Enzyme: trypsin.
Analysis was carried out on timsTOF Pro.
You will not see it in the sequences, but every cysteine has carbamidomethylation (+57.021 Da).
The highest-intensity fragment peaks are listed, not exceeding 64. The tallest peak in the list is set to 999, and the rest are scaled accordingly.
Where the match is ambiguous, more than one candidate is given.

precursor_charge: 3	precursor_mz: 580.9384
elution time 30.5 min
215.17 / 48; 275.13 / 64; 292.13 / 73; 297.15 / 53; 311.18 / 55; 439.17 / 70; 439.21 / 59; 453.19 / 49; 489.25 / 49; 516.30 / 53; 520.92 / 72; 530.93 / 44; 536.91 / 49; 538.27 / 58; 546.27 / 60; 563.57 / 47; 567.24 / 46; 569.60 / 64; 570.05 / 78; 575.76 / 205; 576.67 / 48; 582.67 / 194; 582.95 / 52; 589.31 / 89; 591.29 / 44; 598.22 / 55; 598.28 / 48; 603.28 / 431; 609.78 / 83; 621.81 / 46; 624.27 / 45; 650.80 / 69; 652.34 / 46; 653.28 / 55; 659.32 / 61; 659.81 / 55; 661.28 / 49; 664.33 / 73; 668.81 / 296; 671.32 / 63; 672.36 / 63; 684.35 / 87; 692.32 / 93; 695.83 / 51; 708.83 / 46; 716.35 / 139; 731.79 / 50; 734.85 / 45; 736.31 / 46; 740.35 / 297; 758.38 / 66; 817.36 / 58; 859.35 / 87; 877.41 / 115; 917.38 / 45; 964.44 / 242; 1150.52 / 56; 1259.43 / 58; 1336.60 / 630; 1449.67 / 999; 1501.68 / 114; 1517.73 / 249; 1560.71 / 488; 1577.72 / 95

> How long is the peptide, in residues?
13 residues in total.

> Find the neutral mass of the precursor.
1739.793 Da, from (m/z − 1.00728) × 3.

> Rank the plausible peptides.
YQLWWSHHNEQGR (very strong)

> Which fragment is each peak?
1449.67 [y11], 1336.60 [y10], 1560.71 [y12-NH3], 603.28 [y5], 740.35 [y6], 668.81 [y10^2+], 964.44 [y8], 575.76 [y9^2+], 716.35 [y11-H2O^2+], 877.41 [y7], 1577.72 [y12], 292.13 [b2], 275.13 [HH internal], 1150.52 [y9], 489.25 [y4], 567.24 [y9-NH3^2+], 591.29 [b4]

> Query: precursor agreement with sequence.
The theoretical m/z is 580.9378, which gives an error of +1.0 ppm.

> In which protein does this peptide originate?
Chitin-binding type-2 domain-containing protein (EDS130_LOCUS3410, A0A813QX93, Adineta ricciae), residues 1616 to 1628; it is shared, with other genes numbering 6.

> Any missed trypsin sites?
Zero missed sites.